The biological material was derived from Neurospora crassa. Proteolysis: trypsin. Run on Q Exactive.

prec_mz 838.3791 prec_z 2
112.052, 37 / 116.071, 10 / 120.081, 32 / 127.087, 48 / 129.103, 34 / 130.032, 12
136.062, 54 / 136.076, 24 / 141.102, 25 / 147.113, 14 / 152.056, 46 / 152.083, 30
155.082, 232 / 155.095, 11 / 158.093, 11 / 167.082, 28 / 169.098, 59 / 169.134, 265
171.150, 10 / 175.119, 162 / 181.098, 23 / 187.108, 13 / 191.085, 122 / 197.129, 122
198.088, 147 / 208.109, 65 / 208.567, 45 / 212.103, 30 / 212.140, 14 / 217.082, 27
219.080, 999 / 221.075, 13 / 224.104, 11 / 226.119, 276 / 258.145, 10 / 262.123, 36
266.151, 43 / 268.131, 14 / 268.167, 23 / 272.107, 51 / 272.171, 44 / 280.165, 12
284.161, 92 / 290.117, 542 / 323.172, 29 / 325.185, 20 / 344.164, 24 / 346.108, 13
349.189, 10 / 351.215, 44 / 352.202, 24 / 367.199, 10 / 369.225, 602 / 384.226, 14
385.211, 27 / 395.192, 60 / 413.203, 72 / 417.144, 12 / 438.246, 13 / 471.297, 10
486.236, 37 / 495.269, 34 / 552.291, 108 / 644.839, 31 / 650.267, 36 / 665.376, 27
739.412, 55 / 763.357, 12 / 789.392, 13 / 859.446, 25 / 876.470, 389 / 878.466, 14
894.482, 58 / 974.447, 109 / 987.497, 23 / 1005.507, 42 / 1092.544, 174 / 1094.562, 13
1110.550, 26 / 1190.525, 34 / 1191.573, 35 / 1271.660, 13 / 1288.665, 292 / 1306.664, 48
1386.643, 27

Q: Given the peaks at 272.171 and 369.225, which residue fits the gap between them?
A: The two peaks differ by 97.054; this matches proline (P), residue mass 97.053.

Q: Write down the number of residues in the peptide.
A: It contains 16 residues.

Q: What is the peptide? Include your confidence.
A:
1. M(+15.99)AAPVSEPNLGGS(+79.97)PPR (very strong, 99%)

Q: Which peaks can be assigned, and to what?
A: 219.080 -> b2 | 369.225 -> y3 | 290.117 -> b3 | 876.470 -> y9-H3PO4 | 1288.665 -> y13-H3PO4 | 226.119 -> b3-CH4SO | 169.134 -> int. PV-CO | 155.082 -> b2-CH4SO | 1092.544 -> y11-H3PO4 | 175.119 -> y1 | 191.085 -> a2 | 197.129 -> int. PV | 974.447 -> y9 | 552.291 -> y6-H3PO4 | 284.161 -> int. PVS | 413.203 -> int. PVSE | 169.098 -> int. AP | 272.107 -> b3-H2O | 272.171 -> y2 | 351.215 -> y3-H2O | 266.151 -> int. PVS-H2O | 1005.507 -> y10-H3PO4 | 486.236 -> b5 | 650.267 -> y6 | 262.123 -> a3 | 1190.525 -> y11 | 495.269 -> y5-H3PO4 | 644.839 -> y13-H3PO4^2 | 212.103 -> int. PN | 323.172 -> b4-CH4SO | 1386.643 -> y13 | 665.376 -> y7-H3PO4 | 217.082 -> int. SE | 141.102 -> int. AP-CO | 352.202 -> y3-NH3 | 268.167 -> int. APV | 325.185 -> int. PNL | 187.108 -> int. VS | 438.246 -> y4-H3PO4 | 789.392 -> parent-H3PO4^2 | 763.357 -> y7 | 158.093 -> y1-NH3